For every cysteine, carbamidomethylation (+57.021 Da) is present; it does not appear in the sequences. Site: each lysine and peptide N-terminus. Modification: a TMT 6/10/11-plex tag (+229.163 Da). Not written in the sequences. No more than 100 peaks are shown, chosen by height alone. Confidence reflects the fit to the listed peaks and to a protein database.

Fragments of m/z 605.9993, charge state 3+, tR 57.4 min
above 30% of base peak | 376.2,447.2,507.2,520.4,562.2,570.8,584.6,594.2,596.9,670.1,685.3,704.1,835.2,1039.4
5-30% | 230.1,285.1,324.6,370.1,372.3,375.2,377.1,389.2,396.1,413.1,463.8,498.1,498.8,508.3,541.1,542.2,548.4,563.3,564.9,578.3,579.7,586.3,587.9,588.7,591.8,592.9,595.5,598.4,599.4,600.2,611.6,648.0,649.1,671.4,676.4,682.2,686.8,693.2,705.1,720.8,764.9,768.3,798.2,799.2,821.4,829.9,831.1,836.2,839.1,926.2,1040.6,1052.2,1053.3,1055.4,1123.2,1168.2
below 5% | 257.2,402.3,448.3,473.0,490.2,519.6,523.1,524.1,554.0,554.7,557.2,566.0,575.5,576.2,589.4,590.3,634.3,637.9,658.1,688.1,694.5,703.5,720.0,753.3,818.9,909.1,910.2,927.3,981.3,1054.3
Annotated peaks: [(324.6, "b3(2+)"), (376.2, "y1"), (377.1, "y1+i"), (447.2, "y2"), (448.3, "y2+i"), (498.1, "b6(2+)"), (520.4, "y7(2+)"), (562.2, "b7(2+)"), (584.6, "y8(2+)"), (594.2, "y3"), (600.2, "precursor-18(3+)"), (611.6, "b8(2+)"), (676.4, "b9-18(2+) or y4-17"), (685.3, "b9(2+)"), (693.2, "y4"), (720.8, "b10(2+)"), (821.4, "y5"), (1039.4, "y7")]
Ranking:
- RFDESMQVFAK | 99%
Modified residues: only the fixed ones
Formula: C76[13C]8H132N18[15N]2O22S
Precursor mass error: +0.3 ppm
Backbone bonds with an ion: 7 of 10
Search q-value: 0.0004
Neutral mass: 1814.976 Da
Order taken from the database: R1-D3, S5-M6

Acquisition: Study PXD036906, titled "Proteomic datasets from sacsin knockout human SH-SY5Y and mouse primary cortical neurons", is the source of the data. Organism: Mus musculus. Digestion enzyme: trypsin. The fragmentation method was CID. MS2 resolution: low (0.5 m/z tolerance).